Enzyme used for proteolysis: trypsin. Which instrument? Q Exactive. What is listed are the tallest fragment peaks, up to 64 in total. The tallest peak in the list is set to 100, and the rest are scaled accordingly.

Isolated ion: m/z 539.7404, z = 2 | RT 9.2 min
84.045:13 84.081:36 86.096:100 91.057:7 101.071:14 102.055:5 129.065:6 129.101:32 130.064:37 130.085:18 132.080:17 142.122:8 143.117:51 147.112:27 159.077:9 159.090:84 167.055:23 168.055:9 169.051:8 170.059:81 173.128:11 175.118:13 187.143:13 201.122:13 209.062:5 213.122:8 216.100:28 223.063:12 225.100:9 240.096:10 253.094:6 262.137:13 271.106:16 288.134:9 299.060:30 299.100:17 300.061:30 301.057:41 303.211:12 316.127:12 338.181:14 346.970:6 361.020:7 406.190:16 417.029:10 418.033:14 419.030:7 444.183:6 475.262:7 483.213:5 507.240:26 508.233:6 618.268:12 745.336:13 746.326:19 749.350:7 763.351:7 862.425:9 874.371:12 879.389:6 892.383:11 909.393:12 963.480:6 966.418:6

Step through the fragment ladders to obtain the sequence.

The precursor appears at m/z 539.7404 with charge 2+; its neutral mass is 1077.466 Da.

y ladder, read from the C-terminal end, beginning with water plus a proton (19.018):
y1 147.112: +128.094 = K
y2 262.137: +115.025 = D
y4 406.190: +144.053 = a mass that would fit G + S
y5 507.240: +101.050 = T
y7 763.351: +256.111 = a gap consistent with Q + Q
y8 892.383: +129.032 = E
From the final y ion to the full peptide (MH+): 186.09 = W

From a start of one proton (1.007), the b ions read from the N-terminal end:
b2 316.127: +315.120 = a mass that would fit E + W
b3 444.183: +128.056 = Q

From b 444.183, y 507.240 and the neutral mass: 128.06 = Q

These singly charged ions give only part of the sequence: WEQQT<gap 144.053>DK.

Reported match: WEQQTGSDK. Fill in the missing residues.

GS accounts for the 144.053 gap (calc. 144.053).
The peptide's calculated mass is 1077.473 Da.

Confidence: firm, 99%
Assigned peaks: {"immonium E-H2O": 84.045, "immonium K-NH3": 84.081, "immonium Q": 101.071, "immonium E": 102.055, "y1-H2O": 129.101, "y1-NH3": 130.085, "y1": 147.112, "immonium W": 159.090, "y2": 262.137, "a2": 288.134, "b2": 316.127, "y4": 406.190, "b3": 444.183, "y5": 507.240, "y6-NH3": 618.268, "y7-H2O": 745.336, "y7-NH3": 746.326, "y7": 763.351, "y8": 892.383}